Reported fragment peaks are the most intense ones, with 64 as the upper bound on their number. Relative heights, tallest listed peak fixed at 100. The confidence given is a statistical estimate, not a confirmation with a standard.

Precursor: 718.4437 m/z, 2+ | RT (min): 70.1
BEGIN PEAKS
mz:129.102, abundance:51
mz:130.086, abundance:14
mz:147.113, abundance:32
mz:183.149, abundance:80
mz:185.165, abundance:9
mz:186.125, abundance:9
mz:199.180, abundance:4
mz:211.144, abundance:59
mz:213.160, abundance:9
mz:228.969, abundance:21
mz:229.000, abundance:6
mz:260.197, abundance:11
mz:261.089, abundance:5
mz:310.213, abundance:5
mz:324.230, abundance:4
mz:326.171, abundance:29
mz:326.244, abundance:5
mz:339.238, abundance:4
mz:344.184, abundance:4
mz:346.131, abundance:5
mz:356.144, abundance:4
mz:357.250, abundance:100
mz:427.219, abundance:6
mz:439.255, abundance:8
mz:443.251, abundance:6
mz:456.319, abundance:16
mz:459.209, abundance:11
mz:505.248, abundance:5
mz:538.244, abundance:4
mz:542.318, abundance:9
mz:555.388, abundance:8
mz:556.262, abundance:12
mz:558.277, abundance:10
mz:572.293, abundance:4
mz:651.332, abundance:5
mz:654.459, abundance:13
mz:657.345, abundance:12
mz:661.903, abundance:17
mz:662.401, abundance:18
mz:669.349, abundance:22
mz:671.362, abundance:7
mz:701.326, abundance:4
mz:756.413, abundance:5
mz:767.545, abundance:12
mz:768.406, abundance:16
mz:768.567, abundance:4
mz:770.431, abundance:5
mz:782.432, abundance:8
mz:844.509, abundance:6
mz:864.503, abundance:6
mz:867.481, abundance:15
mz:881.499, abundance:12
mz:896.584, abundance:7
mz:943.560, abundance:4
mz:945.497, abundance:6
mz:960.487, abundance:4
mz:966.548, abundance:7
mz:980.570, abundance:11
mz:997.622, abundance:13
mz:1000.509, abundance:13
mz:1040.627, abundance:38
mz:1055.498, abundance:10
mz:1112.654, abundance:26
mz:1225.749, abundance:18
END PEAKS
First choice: LPLDTEIVVVPLK (high, 99%)
Mods: none
Molecular formula: C68H118N14O19
Theoretical neutral mass: 1434.8698 Da
Precursor error: +2.1 ppm
Explained intensity: 72%
Cleavages seen: 12 of 12
Stretches of unproven order: none
Assigned peaks: {"y1-H2O": 129.102, "y1-NH3": 130.086, "y1": 147.113, "a2": 183.149, "int(IV-CO)": 185.165, "b2": 211.144, "int(IV)": 213.160, "y2": 260.197, "int(VPL)": 310.213, "b3": 324.230, "int(PLD)": 326.171, "y3-H2O": 339.238, "int(TEI)": 344.184, "y3": 357.250, "int(PLDT)": 427.219, "b4": 439.255, "int(TEIV)": 443.251, "y4": 456.319, "int(LDTE)": 459.209, "y5": 555.388, "int(PLDTE)": 556.262, "b6-H2O": 651.332, "y6": 654.459, "y12++": 661.903, "y12++ M+1": 662.401, "b6": 669.349, "y7": 767.545, "b7": 782.432, "b8": 881.499, "y8": 896.584, "b9": 980.570, "y9": 997.622, "y10": 1112.654, "y11": 1225.749}

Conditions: Recorded for this sample: organism: Metallosphaera javensis; material: whole cells; treatment: none (host monoculture). Proteolysis was carried out with trypsin. Instrument: Orbitrap Exploris 480, HCD.